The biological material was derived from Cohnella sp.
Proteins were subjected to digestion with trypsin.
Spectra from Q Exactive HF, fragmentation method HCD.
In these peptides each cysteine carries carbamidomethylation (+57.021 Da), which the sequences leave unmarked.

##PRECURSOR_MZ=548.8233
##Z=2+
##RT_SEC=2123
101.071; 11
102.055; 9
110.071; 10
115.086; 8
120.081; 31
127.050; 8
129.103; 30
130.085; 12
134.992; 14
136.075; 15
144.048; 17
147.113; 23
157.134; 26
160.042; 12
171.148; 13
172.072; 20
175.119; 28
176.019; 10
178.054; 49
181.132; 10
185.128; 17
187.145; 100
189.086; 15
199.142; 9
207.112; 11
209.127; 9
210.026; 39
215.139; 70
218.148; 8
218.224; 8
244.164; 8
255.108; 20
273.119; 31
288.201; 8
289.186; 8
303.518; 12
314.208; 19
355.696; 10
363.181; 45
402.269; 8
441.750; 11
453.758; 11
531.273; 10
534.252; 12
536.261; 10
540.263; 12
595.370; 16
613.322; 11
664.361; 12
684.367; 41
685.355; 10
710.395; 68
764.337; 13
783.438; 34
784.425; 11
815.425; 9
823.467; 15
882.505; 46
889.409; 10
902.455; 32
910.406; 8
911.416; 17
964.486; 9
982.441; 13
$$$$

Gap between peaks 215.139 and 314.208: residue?
The residue matching the gap of 99.069 is valine (V), residue mass 99.068.

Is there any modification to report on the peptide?
Negative.

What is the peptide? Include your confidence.
TIVVAVETHK
Est. probability: 0.99

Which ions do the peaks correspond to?
147.113 [y1] | 684.367 [y6] | 783.438 [y7] | 882.505 [y8] | 441.750 [y8^2] | 215.139 [b2] | 314.208 [b3] | 129.103 [y1-18] | 130.085 [y1-17] | 187.145 [a2] | 102.055 [immonium E] | 110.071 [immonium H]

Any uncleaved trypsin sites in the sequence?
There are none.

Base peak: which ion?
The ion a2 accounts for m/z 187.145: the first 2 residues (TI), charge 1+, minus CO.

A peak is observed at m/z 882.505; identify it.
m/z 882.505 = y8; the last 8 residues (VVAVETHK), charge 1+.

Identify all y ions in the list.
y1, y6, y7 and y8.